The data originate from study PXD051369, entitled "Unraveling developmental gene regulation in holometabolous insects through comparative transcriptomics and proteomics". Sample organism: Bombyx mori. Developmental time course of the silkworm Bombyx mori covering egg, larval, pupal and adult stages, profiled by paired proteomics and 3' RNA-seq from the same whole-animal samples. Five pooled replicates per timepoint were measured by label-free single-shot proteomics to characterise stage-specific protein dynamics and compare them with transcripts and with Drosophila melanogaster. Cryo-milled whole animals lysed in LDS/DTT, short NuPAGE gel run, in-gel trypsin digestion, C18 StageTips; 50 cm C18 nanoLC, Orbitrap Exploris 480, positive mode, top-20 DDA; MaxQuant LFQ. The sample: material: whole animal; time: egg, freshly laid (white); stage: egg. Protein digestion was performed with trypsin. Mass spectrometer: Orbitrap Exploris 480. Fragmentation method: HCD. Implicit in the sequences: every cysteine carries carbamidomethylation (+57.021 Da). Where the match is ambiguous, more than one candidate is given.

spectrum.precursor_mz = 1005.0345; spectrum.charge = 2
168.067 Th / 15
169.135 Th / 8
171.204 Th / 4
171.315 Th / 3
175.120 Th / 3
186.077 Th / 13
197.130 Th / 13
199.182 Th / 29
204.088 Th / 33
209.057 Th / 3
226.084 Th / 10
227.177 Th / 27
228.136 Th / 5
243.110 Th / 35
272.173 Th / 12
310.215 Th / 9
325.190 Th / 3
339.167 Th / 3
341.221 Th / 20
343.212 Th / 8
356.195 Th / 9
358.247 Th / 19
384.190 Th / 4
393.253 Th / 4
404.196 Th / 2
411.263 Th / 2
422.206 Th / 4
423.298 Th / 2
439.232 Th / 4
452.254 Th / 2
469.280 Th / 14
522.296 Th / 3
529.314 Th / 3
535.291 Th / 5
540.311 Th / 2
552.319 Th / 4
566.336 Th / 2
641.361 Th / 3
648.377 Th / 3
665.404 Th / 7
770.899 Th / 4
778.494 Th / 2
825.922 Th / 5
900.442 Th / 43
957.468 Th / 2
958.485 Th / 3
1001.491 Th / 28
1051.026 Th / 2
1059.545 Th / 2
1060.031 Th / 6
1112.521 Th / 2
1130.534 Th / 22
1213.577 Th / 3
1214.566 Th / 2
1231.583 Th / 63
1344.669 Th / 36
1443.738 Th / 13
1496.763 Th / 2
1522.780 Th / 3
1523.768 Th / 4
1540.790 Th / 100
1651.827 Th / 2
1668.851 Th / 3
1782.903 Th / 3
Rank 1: IINQPVITETPCNSVAPR [confident, 99%]
PTMs: only the fixed ones
Monoisotopic mass: 2008.0412 Da
Cleavages seen: 13 of 17
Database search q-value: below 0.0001
Source protein: Cuticle protein (A0A8R1WJL2)
Precursor neutral mass: 2008.054 Da
Order not shown by the fragments: P11-N13, S14-V15
What each peak is:
1540.790: y14
1231.583: y11
900.442: y8
1344.669: y12
243.110: int. NQ
199.182: a2
1001.491: y9
227.177: b2
1130.534: y10
341.221: b3
469.280: b4
197.130: int. PV
1443.738: y13
272.173: y2
356.195: int. INQ
310.215: int. PVI
343.212: y3
169.135: int. PV-CO
665.404: b6
825.922: y15-H2O 2+
228.136: int. IN
1523.768: y14-NH3
770.899: y14 2+
439.232: int. NQPV
1782.903: y16
1668.851: y15
648.377: b6-NH3
175.120: y1
529.314: y5
325.190: int. QPV
1213.577: y11-H2O
1522.780: y14-H2O
411.263: int. PVIT
778.494: b7
540.311: int. PVITE
566.336: b5
1651.827: y15-NH3
1214.566: y11-NH3
1112.521: y10-H2O
452.254: b4-NH3